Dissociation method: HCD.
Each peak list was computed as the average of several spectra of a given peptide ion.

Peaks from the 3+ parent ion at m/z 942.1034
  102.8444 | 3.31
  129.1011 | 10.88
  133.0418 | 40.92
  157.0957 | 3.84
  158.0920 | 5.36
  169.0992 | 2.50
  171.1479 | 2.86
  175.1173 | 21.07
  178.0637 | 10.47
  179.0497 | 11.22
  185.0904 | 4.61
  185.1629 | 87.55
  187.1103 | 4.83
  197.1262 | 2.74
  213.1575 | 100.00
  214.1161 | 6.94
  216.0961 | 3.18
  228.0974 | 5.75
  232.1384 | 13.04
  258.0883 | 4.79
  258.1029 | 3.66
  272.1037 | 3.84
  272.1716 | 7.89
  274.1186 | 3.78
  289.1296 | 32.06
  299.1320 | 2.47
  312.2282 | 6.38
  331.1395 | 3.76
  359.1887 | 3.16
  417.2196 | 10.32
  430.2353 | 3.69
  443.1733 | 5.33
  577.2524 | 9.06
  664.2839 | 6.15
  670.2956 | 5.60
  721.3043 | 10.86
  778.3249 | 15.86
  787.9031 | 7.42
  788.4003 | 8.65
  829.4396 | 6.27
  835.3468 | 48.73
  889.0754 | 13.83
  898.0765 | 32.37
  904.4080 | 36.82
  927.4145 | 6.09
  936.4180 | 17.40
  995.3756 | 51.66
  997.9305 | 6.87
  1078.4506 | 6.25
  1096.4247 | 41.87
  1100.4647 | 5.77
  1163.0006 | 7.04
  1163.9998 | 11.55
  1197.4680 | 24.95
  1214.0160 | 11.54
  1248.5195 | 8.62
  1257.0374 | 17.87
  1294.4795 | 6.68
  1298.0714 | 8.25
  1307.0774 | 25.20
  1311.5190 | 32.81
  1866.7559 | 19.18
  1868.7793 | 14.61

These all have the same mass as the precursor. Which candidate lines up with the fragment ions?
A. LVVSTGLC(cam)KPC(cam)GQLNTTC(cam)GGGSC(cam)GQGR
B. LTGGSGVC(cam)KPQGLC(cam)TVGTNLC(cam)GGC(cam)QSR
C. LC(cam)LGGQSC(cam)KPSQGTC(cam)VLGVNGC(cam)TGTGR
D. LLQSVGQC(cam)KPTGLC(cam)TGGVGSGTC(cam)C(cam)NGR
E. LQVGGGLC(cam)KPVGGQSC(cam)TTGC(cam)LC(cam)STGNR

LVVSTGLC(cam)KPC(cam)GQLNTTC(cam)GGGSC(cam)GQGR, labeled A. Matches among the b and y ions: 19 for A, 3 for B, 3 for C, 3 for D and 3 for E.

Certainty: very high, 99%
Annotated peaks:
- 175.1173: y1
- 232.1384: y2
- 417.2196: y4
- 577.2524: y5
- 289.1296: y5^2+
- 664.2839: y6
- 721.3043: y7
- 778.3249: y8
- 835.3468: y9
- 995.3756: y10
- 1096.4247: y11
- 1197.4680: y12
- 1311.5190: y13
- 1866.7559: y18
- 997.9305: y19^2+
- 1163.0006: y22^2+
- 1257.0374: y24^2+
- 904.4080: y26^3+
- 213.1575: b2
- 312.2282: b3
- 158.0920: y1-17
- 1294.4795: y13-17
- 1248.5195: y24-17^2+
- 1298.0714: y25-17^2+
- 185.1629: a2
- 936.4180: p-17^3+
- 169.0992: VS-18 internal
- 187.1103: VS internal
- 216.0961: NT internal
- 258.0883: PC(cam) internal
- 274.1186: LC(cam) internal
- 331.1395: GLC(cam) internal
- 359.1887: STGL internal
- 430.2353: LNTT internal
- 443.1733: PC(cam)GQ internal
- 670.2956: PC(cam)GQLN internal
- 133.0418: imm(C(cam))